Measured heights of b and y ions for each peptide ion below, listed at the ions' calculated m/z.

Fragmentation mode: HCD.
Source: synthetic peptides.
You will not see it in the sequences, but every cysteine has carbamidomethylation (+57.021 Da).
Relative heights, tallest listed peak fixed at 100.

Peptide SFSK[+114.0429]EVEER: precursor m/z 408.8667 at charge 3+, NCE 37
175.119  83 [y1]
235.108  24 [b2]
304.162  45 [y2]
433.204  78 [y3]
532.273  75 [y4]
661.315  100 [y5]
903.453  4 [y6]

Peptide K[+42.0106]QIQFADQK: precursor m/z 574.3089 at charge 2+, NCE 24
147.113  14 [y1]
275.171  24 [y2]
299.171  86 [b2]
390.198  21 [y3]
412.255  34 [b3]
461.235  22 [y4]
540.314  17 [b4]
608.304  37 [y5]
687.382  11 [b5]
736.362  44 [y6]
758.420  10 [b6]
849.446  100 [y7]
873.446  16 [b7]
977.505  15 [y8]
1001.505  7 [b8]

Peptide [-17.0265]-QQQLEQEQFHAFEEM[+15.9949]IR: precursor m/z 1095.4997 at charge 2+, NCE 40
175.119  12 [y1]
240.098  47 [b2]
288.203  5 [y2]
368.156  100 [b3]
435.238  2 [y3]
481.241  18 [b4]
564.281  2 [y4]
610.283  6 [b5]
693.324  2 [y5]
840.392  2 [y6]
867.384  3 [b7]
911.429  3 [y7]
1048.488  2 [y8]
1195.556  1 [y9]

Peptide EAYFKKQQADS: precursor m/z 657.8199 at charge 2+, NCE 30
201.087  50 [b2]
221.077  11 [y2]
364.150  29 [b3]
420.173  11 [y4]
476.248  18 [y8++]
547.785  11 [b9++]
548.231  7 [y5]
557.780  57 [y9++]
593.299  43 [y10++]
605.299  100 [b10++]
676.326  39 [y6]
767.409  7 [b6]
804.421  36 [y7]
895.467  14 [b7]
951.489  43 [y8]
1023.526  11 [b8]
1114.553  14 [y9]